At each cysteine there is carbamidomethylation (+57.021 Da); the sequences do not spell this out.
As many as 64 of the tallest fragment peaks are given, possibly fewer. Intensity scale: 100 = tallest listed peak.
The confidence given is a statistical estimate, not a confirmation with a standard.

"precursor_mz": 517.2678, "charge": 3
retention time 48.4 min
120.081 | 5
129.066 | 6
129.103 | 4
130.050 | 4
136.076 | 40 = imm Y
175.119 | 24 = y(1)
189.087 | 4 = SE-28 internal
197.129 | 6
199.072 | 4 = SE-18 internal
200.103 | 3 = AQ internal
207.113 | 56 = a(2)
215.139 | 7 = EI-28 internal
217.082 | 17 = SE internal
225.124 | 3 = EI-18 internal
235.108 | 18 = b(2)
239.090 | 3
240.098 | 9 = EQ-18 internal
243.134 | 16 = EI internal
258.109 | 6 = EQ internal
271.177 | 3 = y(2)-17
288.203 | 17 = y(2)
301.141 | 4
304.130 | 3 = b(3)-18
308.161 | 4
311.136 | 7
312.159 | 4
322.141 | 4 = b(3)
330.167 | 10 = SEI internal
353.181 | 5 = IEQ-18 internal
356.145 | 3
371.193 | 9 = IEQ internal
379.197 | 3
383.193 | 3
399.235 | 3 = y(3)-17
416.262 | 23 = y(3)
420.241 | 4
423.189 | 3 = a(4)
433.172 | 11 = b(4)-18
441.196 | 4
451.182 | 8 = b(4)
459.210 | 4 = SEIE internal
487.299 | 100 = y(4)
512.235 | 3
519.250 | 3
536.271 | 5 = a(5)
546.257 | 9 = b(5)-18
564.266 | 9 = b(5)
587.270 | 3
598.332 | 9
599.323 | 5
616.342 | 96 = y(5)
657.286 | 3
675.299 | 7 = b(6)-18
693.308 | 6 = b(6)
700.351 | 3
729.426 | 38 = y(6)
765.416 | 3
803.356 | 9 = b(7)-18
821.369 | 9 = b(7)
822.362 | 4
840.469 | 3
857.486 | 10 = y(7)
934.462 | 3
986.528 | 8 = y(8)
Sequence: AYSEIEQLQ[+0.9840]AQIR [0.99]
Mods: deamidation on Q9 | Chemical formula: C67H108N18O24 | Monoisotopic mass: 1548.7784 Da | Backbone bonds with an ion: 11 of 12 | Protein's organism: Homo sapiens | Observed mass: 1548.782 Da | Order not fixed by the main ion series: A1-Y2

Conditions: The analysed material came from Homo sapiens. Protein digestion was performed with trypsin. Fragmentation | HCD.